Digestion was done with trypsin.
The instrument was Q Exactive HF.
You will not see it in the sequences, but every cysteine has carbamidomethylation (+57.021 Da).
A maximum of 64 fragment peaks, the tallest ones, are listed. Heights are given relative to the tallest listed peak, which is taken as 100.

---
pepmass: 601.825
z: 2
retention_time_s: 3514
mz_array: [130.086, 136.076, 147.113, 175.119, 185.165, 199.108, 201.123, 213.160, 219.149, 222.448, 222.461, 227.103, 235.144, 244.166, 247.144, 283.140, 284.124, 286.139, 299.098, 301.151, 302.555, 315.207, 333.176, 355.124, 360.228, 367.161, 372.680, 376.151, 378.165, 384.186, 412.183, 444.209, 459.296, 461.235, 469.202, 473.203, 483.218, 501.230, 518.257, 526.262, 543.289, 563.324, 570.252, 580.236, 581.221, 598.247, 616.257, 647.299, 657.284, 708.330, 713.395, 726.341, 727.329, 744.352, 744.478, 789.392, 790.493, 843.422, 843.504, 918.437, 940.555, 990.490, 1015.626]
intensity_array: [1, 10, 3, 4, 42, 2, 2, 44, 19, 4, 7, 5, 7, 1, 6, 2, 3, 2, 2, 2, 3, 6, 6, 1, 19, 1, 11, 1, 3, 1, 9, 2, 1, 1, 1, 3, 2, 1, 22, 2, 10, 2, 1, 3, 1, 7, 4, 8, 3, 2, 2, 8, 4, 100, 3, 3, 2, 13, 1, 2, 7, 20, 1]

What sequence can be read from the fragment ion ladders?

Precursor record: m/z 601.825 | charge 2+ | neutral mass 1201.635 Da.

In the y series, reading runs from the C-terminus and begins at water plus a proton (19.018):
y1 147.113: +128.095 = K
y 333.176: +186.063 = possibly W, or A + D, or E + G (order not shown)
y 461.235: +128.059 = Q
y 518.257: +57.022 = G
y 647.299: +129.042 = E
y 744.352: +97.053 = P
y 843.422: +99.070 = V
y 990.490: +147.068 = F
How far from the last y ion to MH+? 212.15 = possibly L/I + V (order not shown)

b ladder, read from the N-terminal end, beginning with a proton (1.007):
b2 213.160: +212.153 = possibly L/I + V (order not shown)
b3 360.228: +147.068 = F
b4 459.296: +99.068 = V

These singly charged ions give only part of the sequence: [212.153]FVPEGQ[186.063]K.

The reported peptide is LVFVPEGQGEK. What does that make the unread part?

212.153: LV, 212.152 by calculation
186.063: GE, 186.064 by calculation
The peptide's calculated mass is 1201.634 Da.

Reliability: 0.99
Ions assigned: 147.113 (y1 +K) | 333.176 (y3 +GE) | 461.235 (y4 +Q) | 518.257 (y5 +G) | 647.299 (y6 +E) | 744.352 (y7 +P) | 372.680 (y7++) | 843.422 (y8 +V) | 990.490 (y9 +F) | 213.160 (b2 +LV) | 360.228 (b3 +F) | 459.296 (b4 +V) | 130.086 (y1-NH3) | 444.209 (y4-NH3) | 501.230 (y5-NH3) | 726.341 (y7-H2O) | 727.329 (y7-NH3) | 185.165 (a2) | 199.108 (internal PE-CO) | 219.149 (internal VF-CO) | 227.103 (internal PE) | 247.144 (internal VF) | 284.124 (internal PEG) | 412.183 (internal PEGQ) | 469.202 (internal PEGQG) | 598.247 (internal PEGQGE)